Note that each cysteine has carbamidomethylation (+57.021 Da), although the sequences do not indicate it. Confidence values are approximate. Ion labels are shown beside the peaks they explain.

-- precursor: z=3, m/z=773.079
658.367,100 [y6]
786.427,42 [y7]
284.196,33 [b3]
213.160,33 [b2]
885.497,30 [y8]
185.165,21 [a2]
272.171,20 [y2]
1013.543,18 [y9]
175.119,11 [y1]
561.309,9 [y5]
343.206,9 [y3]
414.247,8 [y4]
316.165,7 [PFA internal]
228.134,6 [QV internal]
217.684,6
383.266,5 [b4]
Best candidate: IVAVGLDYADSSLQVQPFAAPR
Match confidence: high
Matched intensity: 98% | Backbone bonds with an ion: 12 of 21 | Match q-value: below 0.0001

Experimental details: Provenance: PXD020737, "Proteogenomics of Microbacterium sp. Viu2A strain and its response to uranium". The sample was sourced from Microbacterium sp. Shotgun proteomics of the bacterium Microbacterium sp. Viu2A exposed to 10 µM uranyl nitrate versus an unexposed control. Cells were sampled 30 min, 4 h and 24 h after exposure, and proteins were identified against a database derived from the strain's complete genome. Digestion: trypsin. The mass spectrometer used for acquisition was Q Exactive HF.